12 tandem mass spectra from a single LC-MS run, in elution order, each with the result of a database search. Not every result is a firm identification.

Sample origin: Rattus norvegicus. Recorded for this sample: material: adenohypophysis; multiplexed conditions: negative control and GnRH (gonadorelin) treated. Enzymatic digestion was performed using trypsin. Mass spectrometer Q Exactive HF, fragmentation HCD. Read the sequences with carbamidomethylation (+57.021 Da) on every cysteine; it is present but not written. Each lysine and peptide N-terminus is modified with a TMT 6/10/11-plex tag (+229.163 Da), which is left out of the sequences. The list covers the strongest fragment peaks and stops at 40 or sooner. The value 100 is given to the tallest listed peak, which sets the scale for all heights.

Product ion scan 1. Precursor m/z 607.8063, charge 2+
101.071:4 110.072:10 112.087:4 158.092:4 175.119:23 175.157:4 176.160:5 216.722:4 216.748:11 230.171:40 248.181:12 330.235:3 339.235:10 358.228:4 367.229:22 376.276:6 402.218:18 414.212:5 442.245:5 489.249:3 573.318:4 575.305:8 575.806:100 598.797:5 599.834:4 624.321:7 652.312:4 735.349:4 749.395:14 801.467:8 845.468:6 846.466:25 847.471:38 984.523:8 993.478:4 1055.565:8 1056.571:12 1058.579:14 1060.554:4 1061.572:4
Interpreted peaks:
- 175.119: y1
- 402.218: b2
- 489.249: b3
- 652.312: b4
- 158.092: y1-17
- 749.395: y6-64
- 735.349: b5-64
- 624.321: a4
- 575.806: parent-64^2
- 598.797: parent-18^2
- 101.071: immonium Q
- 112.087: immonium R-17
- 230.171: intact tag
Call: GN[+0.9840]SYM[+15.9949]IQR
ID confidence: 60%
Could also be: none

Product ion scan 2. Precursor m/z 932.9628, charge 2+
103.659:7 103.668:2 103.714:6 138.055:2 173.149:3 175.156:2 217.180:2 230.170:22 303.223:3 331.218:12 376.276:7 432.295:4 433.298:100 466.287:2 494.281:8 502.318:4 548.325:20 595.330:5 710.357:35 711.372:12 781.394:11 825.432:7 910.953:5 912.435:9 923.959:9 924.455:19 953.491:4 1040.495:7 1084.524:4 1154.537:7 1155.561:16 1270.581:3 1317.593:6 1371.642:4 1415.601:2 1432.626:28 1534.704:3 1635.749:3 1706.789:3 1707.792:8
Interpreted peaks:
- 376.276: y1
- 433.298: y2
- 548.325: y3
- 825.432: y5
- 953.491: y6
- 1084.524: y7
- 1155.561: y8
- 1371.642: y10
- 1534.704: y11
- 331.218: b1
- 494.281: b2
- 595.330: b3
- 710.357: b4
- 781.394: b5
- 912.435: b6
- 1040.495: b7
- 1154.537: b8
- 1317.593: b9
- 1432.626: b10
- 1415.601: b10-17
- 303.223: a1
- 466.287: a2
- 923.959: parent-18^2
- 924.455: parent-17^2
- 230.170: intact tag
Call: TYTDAMQNYN[+0.9840]GK
ID confidence: 99%
Could also be: none
Precursor error: +1.7 ppm
Backbone bonds with an ion: 11 of 11
Protein's organism: Rattus norvegicus

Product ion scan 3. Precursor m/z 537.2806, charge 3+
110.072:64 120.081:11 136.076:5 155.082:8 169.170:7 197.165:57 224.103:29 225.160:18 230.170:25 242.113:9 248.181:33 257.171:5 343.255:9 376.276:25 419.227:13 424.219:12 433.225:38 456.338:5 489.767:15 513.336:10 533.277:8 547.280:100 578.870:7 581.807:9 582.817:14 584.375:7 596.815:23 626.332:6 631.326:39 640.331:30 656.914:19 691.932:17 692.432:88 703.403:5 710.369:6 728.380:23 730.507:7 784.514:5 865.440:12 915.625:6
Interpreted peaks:
- 728.380: b4
- 865.440: b5
- 433.225: b5^2
- 489.767: b6^2
- 547.280: b7^2
- 596.815: b8^2
- 640.331: b9^2
- 710.369: b4-18
- 424.219: b5-18^2
- 631.326: b9-18^2
- 155.082: internal-PG
- 224.103: internal-SPG-18
- 242.113: internal-SPG
- 110.072: immonium H
- 120.081: immonium F
- 136.076: immonium Y
- 230.170: intact tag
Call: TYFSHIDVSPGSA
ID confidence: 85%
Could also be: none
Precursor error: +13.2 ppm
Backbone bonds with an ion: 6 of 12

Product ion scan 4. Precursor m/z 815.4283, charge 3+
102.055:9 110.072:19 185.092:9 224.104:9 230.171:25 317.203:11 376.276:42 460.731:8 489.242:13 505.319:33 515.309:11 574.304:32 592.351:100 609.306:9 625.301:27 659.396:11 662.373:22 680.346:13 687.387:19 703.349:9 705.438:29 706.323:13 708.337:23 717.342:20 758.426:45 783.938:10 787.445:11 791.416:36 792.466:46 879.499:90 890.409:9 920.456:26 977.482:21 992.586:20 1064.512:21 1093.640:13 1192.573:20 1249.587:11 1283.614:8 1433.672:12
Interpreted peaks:
- 376.276: y1
- 505.319: y2
- 592.351: y3
- 705.438: y4
- 792.466: y5
- 879.499: y6
- 992.586: y7
- 1093.640: y8
- 317.203: b1
- 515.309: b3
- 662.373: b4
- 791.416: b5
- 920.456: b6
- 977.482: b7
- 1064.512: b8
- 1192.573: b9
- 1249.587: b10
- 1433.672: b12-18
- 102.055: immonium E
- 230.171: intact tag
Call: SPTFEEGSQGTTISSLSEK isolated at M+1
ID confidence: 99%
Could also be: none
Backbone bonds with an ion: 17 of 18
Protein's organism: Rattus norvegicus

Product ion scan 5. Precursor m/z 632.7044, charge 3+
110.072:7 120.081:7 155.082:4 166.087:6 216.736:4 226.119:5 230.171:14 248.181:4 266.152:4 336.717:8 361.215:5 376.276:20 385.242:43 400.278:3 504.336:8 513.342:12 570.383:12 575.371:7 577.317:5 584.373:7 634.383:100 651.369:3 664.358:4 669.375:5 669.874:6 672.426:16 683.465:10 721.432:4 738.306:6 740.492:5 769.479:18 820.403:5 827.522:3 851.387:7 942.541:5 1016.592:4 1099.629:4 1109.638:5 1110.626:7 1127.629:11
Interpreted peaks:
- 376.276: y1
- 504.336: y2
- 575.371: y3
- 672.426: y4
- 336.717: y4^2
- 769.479: y5
- 385.242: y5^2
- 400.278: b2
- 570.383: b4
- 683.465: b5
- 740.492: b6
- 827.522: b7
- 942.541: b8
- 1127.629: b10
- 1099.629: a10
- 226.119: internal-QP
- 266.152: internal-PPA
- 230.171: intact tag
Call: GLLGLGSDGQPPAQK
ID confidence: 99%
Could also be: none
Precursor error: +1.7 ppm
Backbone bonds with an ion: 11 of 14
Protein's organism: Rattus norvegicus

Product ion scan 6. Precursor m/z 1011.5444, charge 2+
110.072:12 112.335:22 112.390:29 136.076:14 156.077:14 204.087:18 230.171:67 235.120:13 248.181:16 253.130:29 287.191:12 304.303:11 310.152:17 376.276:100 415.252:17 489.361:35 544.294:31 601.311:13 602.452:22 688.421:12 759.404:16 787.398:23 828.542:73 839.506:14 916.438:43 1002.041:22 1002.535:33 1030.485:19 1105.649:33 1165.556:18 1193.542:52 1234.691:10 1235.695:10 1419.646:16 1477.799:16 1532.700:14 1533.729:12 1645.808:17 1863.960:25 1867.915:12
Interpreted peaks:
- 376.276: y1
- 489.361: y2
- 602.452: y3
- 828.542: y5
- 1105.649: y8
- 1234.691: y9
- 1477.799: y11
- 287.191: b1
- 415.252: b2
- 544.294: b3
- 601.311: b4
- 787.398: b5
- 916.438: b6
- 1030.485: b8
- 1193.542: b9
- 1419.646: b11
- 1645.808: b13
- 759.404: a5
- 1165.556: a9
- 1002.041: parent-18^2
- 1002.535: parent-17^2
- 136.076: immonium Y
- 230.171: intact tag
- 1235.695: y9 13C
Call: GQEGWEGGYPEIIK isolated at M+1
ID confidence: 99%
Could also be: none
Backbone bonds with an ion: 11 of 13
Protein's organism: Rattus norvegicus

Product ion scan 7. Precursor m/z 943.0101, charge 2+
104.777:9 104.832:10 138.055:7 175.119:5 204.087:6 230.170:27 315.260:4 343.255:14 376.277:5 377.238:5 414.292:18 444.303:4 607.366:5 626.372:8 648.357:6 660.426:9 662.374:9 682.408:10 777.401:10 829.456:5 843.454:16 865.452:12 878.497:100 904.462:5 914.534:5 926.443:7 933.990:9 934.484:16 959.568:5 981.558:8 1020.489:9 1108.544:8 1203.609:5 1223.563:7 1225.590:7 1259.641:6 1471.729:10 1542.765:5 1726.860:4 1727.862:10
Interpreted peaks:
- 376.277: y1
- 660.426: y4
- 981.558: y7
- 1259.641: y9
- 1471.729: y11
- 1542.765: y12
- 343.255: b1
- 414.292: b2
- 626.372: b4
- 904.462: b6
- 1225.590: b9
- 315.260: a1
- 230.170: intact tag
Call: LAPDYDALDVANK, carrying a sodium ion in place of a proton (+21.982 Da) at an undetermined site
ID confidence: 90%
Could also be: none

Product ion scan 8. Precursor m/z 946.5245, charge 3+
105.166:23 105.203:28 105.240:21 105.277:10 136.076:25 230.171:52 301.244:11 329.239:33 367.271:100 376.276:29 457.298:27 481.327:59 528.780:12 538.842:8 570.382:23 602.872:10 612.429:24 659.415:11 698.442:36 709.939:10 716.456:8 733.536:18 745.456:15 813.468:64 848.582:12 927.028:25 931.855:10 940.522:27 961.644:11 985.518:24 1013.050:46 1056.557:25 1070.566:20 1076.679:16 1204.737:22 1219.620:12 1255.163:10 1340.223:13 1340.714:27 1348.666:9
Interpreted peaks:
- 376.276: y1
- 733.536: y2
- 367.271: y2^2
- 961.644: y4
- 481.327: y4^2
- 1076.679: y5
- 538.842: y5^2
- 1204.737: y6
- 602.872: y6^2
- 659.415: y7^2
- 709.939: y8^2
- 745.456: y9^2
- 927.028: y12^2
- 1013.050: y14^2
- 1070.566: y15^2
- 1255.163: y18^2
- 329.239: b1
- 457.298: b2
- 570.382: b3
- 698.442: b4
- 813.468: b5
- 985.518: b7
- 1056.557: b8
- 1219.620: b9
- 1348.666: b10
- 301.244: a1
- 940.522: parent-18^3
- 136.076: immonium Y
- 230.171: intact tag
Call: VQLQN[+0.9840]GDAYEATIQDIDKK
ID confidence: 99%
Could also be: none
Precursor error: +3.2 ppm
Backbone bonds with an ion: 16 of 18
Protein's organism: Rattus norvegicus

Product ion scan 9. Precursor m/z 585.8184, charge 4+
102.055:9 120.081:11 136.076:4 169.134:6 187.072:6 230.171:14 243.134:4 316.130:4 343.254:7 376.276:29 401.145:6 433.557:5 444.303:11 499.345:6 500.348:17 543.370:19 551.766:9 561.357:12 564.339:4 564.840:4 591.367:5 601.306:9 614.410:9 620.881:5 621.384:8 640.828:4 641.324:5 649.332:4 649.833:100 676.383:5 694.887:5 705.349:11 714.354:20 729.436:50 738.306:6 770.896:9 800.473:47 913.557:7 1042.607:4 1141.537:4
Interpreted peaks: no ion series assigned
Call: none found

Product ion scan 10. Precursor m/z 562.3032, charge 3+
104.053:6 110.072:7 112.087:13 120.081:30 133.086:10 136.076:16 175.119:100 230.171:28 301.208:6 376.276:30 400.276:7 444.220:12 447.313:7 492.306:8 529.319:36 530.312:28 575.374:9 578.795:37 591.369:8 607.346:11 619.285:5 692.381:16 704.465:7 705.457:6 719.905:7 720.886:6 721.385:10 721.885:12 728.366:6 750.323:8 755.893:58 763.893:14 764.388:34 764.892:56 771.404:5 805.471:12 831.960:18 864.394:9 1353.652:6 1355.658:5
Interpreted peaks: no ion series assigned
Call: no confident match

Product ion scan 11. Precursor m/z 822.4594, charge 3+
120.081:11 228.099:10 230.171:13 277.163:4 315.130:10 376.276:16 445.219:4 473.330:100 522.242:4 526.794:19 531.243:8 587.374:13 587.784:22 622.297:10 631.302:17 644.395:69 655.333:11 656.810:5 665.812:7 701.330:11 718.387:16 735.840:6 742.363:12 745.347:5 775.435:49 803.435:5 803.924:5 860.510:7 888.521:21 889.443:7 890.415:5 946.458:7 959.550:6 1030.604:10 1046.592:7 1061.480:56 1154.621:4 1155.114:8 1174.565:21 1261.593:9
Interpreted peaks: no ion series assigned
Call: unassigned

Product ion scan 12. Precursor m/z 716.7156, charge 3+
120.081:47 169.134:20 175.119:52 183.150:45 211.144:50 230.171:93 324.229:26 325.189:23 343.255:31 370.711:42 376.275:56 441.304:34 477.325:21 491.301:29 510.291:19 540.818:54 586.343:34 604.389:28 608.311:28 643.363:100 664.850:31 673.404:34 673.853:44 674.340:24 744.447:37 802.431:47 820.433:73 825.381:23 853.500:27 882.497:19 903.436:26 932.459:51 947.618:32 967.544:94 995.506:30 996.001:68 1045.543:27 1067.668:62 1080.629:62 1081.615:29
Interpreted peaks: no ion series assigned
Call: no reliable match